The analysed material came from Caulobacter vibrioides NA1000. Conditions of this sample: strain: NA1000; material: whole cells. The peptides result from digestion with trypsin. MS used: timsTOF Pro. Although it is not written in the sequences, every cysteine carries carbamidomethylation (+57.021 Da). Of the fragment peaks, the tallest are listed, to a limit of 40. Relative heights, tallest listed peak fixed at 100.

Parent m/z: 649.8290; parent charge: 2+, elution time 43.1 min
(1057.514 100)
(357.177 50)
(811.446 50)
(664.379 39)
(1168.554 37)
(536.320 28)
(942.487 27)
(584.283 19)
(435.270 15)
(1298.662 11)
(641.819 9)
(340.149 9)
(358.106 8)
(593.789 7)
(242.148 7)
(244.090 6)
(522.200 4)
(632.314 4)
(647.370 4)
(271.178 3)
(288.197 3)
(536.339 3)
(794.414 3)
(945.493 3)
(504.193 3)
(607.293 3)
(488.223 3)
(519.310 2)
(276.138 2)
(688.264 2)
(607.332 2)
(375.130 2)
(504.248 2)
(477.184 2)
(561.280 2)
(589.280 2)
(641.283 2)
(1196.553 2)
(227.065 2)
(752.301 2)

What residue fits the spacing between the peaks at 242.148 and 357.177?
It works out to 115.029, which fits aspartate (D) (residue mass 115.027).

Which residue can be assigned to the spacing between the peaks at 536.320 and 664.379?
Gap of 128.059 observed, consistent with residue mass 128.059 for glutamine (Q).

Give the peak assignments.
435.27  y3 +FLR
536.32  y4 +T
664.38  y5 +Q
811.45  y6 +F
942.49  y7 +M
1057.51  y8 +D
242.15  b2 +LQ
357.18  b3 +D
271.18  y2-NH3
794.41  y6-NH3
1168.55  y9-NH3
584.28  y9-H2O 2+
340.15  b3-NH3
1298.66  precursor
375.13  internal QDM
522.20  internal QDMF

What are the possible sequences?
LQDMFQTFLR, probability 99%

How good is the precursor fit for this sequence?
Taking 649.8317 as the calculated m/z, the error equals -4.2 ppm.

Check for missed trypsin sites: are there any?
There are none.

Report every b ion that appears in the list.
b2 and b3.

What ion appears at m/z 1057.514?
m/z: 1057.514 | Ion: y8 | Description: the last 8 residues (DMFQTFLR), charge 1+